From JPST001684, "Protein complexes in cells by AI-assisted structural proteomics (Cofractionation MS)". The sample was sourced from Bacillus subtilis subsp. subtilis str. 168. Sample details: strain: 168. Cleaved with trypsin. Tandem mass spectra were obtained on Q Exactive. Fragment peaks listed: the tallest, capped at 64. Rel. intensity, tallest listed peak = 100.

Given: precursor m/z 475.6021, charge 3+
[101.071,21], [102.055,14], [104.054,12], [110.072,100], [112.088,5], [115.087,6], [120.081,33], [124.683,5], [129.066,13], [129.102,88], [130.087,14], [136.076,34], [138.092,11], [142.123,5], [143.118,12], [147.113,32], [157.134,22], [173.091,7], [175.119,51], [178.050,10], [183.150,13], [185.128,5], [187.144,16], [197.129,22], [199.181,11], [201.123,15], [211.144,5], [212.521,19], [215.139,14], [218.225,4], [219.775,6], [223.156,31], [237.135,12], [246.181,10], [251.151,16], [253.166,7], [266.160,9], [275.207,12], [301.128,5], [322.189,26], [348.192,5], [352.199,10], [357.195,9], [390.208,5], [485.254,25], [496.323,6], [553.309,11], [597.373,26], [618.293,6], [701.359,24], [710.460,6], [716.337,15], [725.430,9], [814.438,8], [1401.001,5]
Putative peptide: MKQETPITLHVK
Match confidence: confident
Alternatives: nothing close
PTMs: none
Molecular formula: C63H109N17O18S
Precursor mass error: -0.9 ppm
Share of listed intensity explained: 37%
Source protein: Uncharacterized beta-barrel protein YwiB (ywiB, O07624)
Position in protein: 1-12
Identified fragments:
101.07 Imm-Q
102.06 Imm-E
104.05 Imm-M
110.07 Imm-H
129.10 y1-H2O
130.09 y1-NH3
147.11 y1
246.18 y2
352.20 int. TLH
496.32 y4
597.37 y5
618.29 b5
710.46 y6